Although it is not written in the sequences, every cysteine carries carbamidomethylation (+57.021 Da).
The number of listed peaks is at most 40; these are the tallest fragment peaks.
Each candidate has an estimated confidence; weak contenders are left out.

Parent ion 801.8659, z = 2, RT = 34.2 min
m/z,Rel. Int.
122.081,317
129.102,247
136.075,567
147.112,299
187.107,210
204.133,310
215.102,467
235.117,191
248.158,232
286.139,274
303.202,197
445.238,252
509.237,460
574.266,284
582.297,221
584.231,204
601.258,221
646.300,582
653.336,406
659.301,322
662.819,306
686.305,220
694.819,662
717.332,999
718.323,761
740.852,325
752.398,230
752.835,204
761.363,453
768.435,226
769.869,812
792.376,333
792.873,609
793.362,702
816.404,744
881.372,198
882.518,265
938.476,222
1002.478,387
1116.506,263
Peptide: VDASNNWVAHNM(ox)TK
Chance of being right: 90%
Mods: oxidation on M12
Theoretical neutral mass: 1601.7256 Da
Mass error: -5.2 ppm
Matched intensity: 59%
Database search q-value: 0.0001
Neutral mass: 1601.717 Da
Order not shown by the fragments: V1-D2, S4-N6, N11-M12
Annotated peaks:
  129.102 y1-H2O
  147.112 y1
  187.107 a2
  215.102 b2
  248.158 y2
  286.139 b3
  445.238 y4-CH4SO
  509.237 y4
  582.297 y5-CH4SO
  584.231 b6-NH3
  601.258 b6
  646.300 y5
  653.336 y6-CH4SO
  659.301 y11++
  662.819 y12-CH4SO++
  686.305 y12-NH3++
  694.819 y12++
  717.332 y6
  752.398 y7-CH4SO
  769.869 precursor-CH4SO++
  816.404 y7
  938.476 y8-CH4SO
  1002.478 y8

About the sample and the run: The sample material stems from Marchantia polymorpha. The digestion used trypsin. The peptide ions were fragmented by HCD; the mass spectrometer was Q Exactive Plus.